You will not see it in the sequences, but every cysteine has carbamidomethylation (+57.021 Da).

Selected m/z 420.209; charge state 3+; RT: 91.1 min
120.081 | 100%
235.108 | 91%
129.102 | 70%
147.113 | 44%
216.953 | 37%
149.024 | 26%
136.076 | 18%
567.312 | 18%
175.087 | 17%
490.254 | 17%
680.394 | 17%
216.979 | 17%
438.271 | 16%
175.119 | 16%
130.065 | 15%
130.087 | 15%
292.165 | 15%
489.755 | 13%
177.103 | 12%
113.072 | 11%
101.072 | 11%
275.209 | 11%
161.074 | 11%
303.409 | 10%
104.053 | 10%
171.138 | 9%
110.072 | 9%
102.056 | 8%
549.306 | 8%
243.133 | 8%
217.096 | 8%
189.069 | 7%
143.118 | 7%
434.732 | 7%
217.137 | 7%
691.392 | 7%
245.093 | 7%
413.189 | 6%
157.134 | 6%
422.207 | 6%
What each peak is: 147.113 = y1 +K | 275.209 = y2 +K | 438.271 = y3 +Y | 567.312 = y4 +E | 680.394 = y5 +L | 434.732 = y7++ +GM | 129.102 = y1-H2O | 130.087 = y1-NH3 | 549.306 = y4-H2O | 489.755 = y8-H2O++ | 490.254 = y8-NH3++ | 245.093 = b2-H2O | 235.108 = a2 | 161.074 = internal GM-CO | 189.069 = internal GM | 243.133 = internal LE | 292.165 = internal YK | 101.072 = Imm-Q | 102.056 = Imm-E | 104.053 = Imm-M | 120.081 = Imm-F | 136.076 = Imm-Y
ID: DFQGMLEYKK
Posterior probability: 99%
Chemical formula: C57H87N13O17S; Share of listed intensity explained: 70%; Protein match: Unconventional myosin-Va (MYO5A, Q9Y4I1); Species: Homo sapiens; Neutral mass: 1257.605 Da; Order taken from the database: D1-Q3, G4-M5

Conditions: Organism: Homo sapiens. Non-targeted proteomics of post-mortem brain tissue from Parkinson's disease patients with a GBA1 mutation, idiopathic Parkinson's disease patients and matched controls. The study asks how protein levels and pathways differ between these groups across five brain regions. Sample details: material: brain tissue; clinical group: idiopathic Parkinson's disease. The proteins were cleaved with trypsin. Fragmentation was carried out by HCD, with Q Exactive HF as the instrument.